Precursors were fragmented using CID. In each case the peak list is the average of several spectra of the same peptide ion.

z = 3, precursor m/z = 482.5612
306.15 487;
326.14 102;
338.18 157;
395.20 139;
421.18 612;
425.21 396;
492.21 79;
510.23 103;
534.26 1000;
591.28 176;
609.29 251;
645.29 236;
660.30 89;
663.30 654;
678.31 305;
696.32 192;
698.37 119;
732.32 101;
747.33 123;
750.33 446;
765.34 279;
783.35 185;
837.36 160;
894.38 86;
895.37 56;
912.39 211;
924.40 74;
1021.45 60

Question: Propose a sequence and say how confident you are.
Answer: VTHSPSSSELDMR
Certainty: 0.99
Other contenders: none close

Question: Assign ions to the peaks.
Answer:
y4 534.26
y5 663.30
y3 421.18
y2 306.15
y6 750.33
b4 425.21
b7-H2O 678.31
b8-H2O 765.34
b6 609.29
y5-H2O 645.29
b9 912.39
b7 696.32
b8 783.35
b6-H2O 591.28
y7 837.36
b3 338.18
internal-THS 326.14
y6-H2O 732.32
b9-H2O 894.38
y8 924.40
y9 1021.45
b9-H2O 13C 895.37

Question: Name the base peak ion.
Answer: m/z 534.26 = y4; the last 4 residues (LDMR), charge 1+.